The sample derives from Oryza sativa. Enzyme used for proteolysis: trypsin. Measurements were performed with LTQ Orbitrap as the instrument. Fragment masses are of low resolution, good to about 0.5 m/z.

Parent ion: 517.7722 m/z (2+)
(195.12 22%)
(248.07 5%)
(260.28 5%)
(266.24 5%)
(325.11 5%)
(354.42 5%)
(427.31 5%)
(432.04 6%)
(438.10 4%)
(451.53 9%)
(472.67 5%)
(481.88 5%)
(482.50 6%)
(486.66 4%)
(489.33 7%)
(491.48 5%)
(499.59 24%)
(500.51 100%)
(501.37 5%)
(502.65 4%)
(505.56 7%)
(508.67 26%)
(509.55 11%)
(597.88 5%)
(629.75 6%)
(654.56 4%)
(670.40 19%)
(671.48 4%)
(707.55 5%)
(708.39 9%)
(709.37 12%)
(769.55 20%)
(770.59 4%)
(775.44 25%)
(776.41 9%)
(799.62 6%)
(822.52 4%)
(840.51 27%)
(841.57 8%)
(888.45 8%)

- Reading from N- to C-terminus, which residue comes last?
  K = lysine.

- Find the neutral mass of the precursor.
  1033.530 Da [(m/z − 1.00728) × 2].

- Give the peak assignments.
  y2	260.28
y6	670.40
y7	769.55
y8	840.51
y9++	489.33
b2	195.12
b3	266.24
b8	775.44
b9	888.45
y8-H2O	822.52
b3-H2O	248.07
parent-H2O++	508.67
y6 M+1	671.48
y7 M+1	770.59
b8 M+1	776.41
y8 M+1	841.57

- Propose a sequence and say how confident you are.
  GHAVHSGELK
Match confidence: confident, 99%